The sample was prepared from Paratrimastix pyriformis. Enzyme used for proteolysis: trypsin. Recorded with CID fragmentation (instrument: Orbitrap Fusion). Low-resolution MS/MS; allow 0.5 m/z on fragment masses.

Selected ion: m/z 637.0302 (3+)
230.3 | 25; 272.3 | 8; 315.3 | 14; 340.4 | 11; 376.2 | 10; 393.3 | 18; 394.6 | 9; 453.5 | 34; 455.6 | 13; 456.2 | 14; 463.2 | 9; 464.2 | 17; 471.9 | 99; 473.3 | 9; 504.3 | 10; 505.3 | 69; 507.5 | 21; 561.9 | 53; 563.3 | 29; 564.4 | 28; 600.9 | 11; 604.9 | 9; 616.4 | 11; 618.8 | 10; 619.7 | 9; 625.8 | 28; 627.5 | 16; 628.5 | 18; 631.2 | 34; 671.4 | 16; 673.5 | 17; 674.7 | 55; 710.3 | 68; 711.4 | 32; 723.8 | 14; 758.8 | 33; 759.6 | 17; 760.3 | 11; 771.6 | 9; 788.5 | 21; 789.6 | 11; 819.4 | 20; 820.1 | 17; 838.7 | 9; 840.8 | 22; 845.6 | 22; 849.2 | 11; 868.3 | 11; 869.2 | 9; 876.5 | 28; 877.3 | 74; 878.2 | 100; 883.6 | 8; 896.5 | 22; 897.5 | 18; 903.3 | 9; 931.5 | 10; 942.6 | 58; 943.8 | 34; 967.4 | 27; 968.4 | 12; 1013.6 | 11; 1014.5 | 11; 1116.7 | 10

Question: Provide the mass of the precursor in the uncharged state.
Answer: By the relation M = (m/z − 1.00728) × 3, M is 1908.069 Da.

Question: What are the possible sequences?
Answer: [TMT6plex]-YAVFWAPSEK[TMT6plex]PR, probability 0.99

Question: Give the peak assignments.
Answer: {"272.3": "y2", "845.6": "y5", "942.6": "y6", "471.9": "y6²⁺", "1013.6": "y7", "507.5": "y7²⁺", "723.8": "y10²⁺", "758.8": "y11²⁺", "393.3": "b1", "464.2": "b2", "563.3": "b3", "710.3": "b4", "896.5": "b5", "967.4": "b6", "819.4": "b10²⁺", "868.3": "b11²⁺", "315.3": "y3²⁺ or y6³⁺", "631.2": "precursor-H2O³⁺", "711.4": "b4 M+1", "943.8": "y6 M+1", "968.4": "b6 M+1"}

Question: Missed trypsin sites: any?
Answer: No missed sites.

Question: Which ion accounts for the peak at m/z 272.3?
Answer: The signal at m/z 272.3 corresponds to y2, namely the last 2 residues (PR), charge 1+.